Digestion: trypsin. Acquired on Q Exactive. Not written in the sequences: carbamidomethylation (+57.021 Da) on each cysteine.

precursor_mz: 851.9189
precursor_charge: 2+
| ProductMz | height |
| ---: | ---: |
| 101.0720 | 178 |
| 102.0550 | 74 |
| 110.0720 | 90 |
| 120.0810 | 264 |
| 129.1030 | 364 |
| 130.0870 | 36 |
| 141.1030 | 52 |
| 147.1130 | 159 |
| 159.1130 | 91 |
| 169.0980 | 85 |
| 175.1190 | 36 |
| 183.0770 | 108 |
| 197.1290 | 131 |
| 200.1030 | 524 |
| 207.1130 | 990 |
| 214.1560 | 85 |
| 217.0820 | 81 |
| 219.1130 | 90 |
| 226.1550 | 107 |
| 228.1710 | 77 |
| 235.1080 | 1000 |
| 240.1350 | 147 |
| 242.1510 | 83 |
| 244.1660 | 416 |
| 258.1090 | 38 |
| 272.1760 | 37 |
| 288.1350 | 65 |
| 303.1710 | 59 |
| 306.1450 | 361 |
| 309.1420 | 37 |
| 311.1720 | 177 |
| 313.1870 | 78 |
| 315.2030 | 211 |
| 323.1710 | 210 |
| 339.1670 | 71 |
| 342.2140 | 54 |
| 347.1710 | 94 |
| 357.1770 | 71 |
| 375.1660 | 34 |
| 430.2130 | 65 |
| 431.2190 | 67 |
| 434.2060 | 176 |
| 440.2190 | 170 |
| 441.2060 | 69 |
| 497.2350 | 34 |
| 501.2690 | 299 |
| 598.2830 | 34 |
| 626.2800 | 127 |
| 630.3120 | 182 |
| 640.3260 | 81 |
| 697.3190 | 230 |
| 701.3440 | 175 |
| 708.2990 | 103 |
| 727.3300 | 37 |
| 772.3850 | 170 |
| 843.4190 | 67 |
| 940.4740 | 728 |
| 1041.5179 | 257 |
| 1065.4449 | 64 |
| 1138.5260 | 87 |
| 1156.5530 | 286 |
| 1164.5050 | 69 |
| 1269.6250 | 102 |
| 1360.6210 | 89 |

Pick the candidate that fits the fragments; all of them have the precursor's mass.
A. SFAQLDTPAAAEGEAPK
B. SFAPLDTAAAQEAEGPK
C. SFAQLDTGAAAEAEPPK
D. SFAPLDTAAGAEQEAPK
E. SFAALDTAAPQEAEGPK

Chosen: A (SFAQLDTPAAAEGEAPK).

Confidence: very strong
Fragment matches: 235.1080: b2, 207.1130: a2, 940.4740: y10, 200.1030: int. AQ, 244.1660: y2, 129.1030: y1-H2O, 306.1450: b3, 501.2690: y5, 1156.5530: y12, 120.0810: imm(F), 1041.5179: y11, 315.2030: y3, 630.3120: y6, 101.0720: imm(Q), 311.1720: int. PAAA, 434.2060: b4, 701.3440: y7, 772.3850: y8, 147.1130: y1, 240.1350: int. PAA, 226.1550: y2-H2O, 1269.6250: y13, 347.1710: int. FAQ, 219.1130: int. FA, 1138.5260: y12-H2O, 214.1560: int. QL-CO, 169.0980: int. PA, 242.1510: int. QL, 217.0820: int. DT, 313.1870: int. AQL, 102.0550: imm(E), 357.1770: int. QLD, 843.4190: y9, 288.1350: b3-H2O, 141.1030: int. PA-CO, 258.1090: int. AEG, 130.0870: y1-NH3, 497.2350: int. PAAAEG